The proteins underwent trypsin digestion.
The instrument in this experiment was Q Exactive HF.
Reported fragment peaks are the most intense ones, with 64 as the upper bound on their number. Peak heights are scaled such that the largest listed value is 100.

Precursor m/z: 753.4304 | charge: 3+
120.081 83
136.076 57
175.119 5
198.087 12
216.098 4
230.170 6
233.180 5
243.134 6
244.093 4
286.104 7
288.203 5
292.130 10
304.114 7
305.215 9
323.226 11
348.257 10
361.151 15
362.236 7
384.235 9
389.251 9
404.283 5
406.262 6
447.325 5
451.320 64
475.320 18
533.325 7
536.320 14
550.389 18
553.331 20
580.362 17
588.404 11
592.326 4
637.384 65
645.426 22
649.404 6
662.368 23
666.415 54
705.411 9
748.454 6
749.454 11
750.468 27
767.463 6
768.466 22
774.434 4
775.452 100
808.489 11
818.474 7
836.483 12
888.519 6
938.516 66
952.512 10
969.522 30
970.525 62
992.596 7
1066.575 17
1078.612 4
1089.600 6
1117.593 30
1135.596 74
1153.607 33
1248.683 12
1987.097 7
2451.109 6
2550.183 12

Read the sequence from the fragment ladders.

The precursor ion (m/z 753.4304, charge 3+) has a neutral mass of 2257.269 Da.

In the y series, reading runs from the C-terminus and begins at water plus a proton (19.018):
y1 451.320: +432.302 = K(+304.21)
y2 580.362: +129.042 = E
y3 637.384: +57.022 = G
y4 750.468: +113.084 = L/I
y6 992.596: +242.128 = a gap that could be E + L/I
Difference between MH+ and the last y ion: 1265.68 = a gap, left open

b ladder, read from the N-terminal end, beginning with a proton (1.007):
b1 404.283: +403.276 = V with the terminal +304.21
b2 533.325: +129.042 = E
b3 662.368: +129.043 = E
b4 775.452: +113.084 = L/I
b5 938.516: +163.064 = Y
b6 1066.575: +128.059 = Q
b7 1153.607: +87.032 = S

From b 1153.607, y 992.596 and the neutral mass: 113.08 = L/I

These steps get as far as [TMTpro]-VEELYQSL{242.128}LGEK[TMTpro], leaving the gaps open. Leu and Ile weigh the same, so both are written L.

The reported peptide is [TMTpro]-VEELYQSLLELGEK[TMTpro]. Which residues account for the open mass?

242.128 Da is LE, whose residues add up to 242.127.
Peptide mass: 2257.270 Da (calculated).

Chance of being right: 0.99
Ion assignments: imm. Y at 136.076; int QS-H2O at 198.087; int QS at 216.098; int EL at 243.134; int YQ at 292.130; cleaved tag at 305.215; b1 at 404.283; y1 at 451.320; b2 at 533.325; y2 at 580.362; y3 at 637.384; b3 at 662.368; y4 at 750.468; b4 at 775.452; b5 at 938.516; y6 at 992.596; b6 at 1066.575; b7-H2O at 1135.596; b7 at 1153.607; b8-H2O at 1248.683